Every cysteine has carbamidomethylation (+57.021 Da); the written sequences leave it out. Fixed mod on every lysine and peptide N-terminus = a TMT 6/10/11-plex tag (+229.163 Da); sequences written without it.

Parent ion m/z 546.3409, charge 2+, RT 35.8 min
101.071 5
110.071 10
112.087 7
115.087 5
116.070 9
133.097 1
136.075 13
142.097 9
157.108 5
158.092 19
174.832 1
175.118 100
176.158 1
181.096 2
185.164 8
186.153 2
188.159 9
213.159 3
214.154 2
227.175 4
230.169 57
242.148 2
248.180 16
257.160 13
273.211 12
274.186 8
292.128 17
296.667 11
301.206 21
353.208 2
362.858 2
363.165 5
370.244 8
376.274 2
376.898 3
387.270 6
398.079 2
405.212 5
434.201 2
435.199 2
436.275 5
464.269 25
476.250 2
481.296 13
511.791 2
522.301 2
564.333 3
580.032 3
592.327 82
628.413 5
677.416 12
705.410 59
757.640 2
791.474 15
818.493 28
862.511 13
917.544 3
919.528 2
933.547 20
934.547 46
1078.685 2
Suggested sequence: AYQILVR
Est. probability: 0.99
Chemical formula: C48[13C]4H87N12[15N]O12 | Calculated mass: 1090.6702 Da | Matched intensity: 73% | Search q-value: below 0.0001 | From protein: Hexokinase-2 (Hk2, O08528) | Protein positions: 352-358 | Stretches of unproven order: none
Matched peaks: 101.071 = imm Q, 112.087 = imm R-NH3, 136.075 = imm Y, 157.108 = y1-H2O, 158.092 = y1-NH3, 175.118 = y1, 185.164 = int(LV-CO), 213.159 = int(LV), 214.154 = int(QI-CO), 227.175 = int(IL), 230.169 = whole tag, 242.148 = int(QI), 257.160 = y2-NH3, 273.211 = a1, 274.186 = y2, 292.128 = int(YQ), 301.206 = b1, 370.244 = y3-NH3, 387.270 = y3, 405.212 = int(YQI), 436.275 = a2, 464.269 = b2, 564.333 = a3, 592.327 = b3, 628.413 = y5, 677.416 = a4, 705.410 = b4, 791.474 = y6, 818.493 = b5

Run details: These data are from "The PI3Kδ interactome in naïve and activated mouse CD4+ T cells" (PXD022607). Species sampled: Mus musculus. Conditions of this sample: material: CD4+ T cell blasts; extract: streptavidin affinity purification; mixed: p110δ-AviTag vs control pull-down, unstimulated vs TCR-stimulated. The proteins were cleaved with trypsin. The mass spectrometer used was Q Exactive Plus, with HCD as the fragmentation method.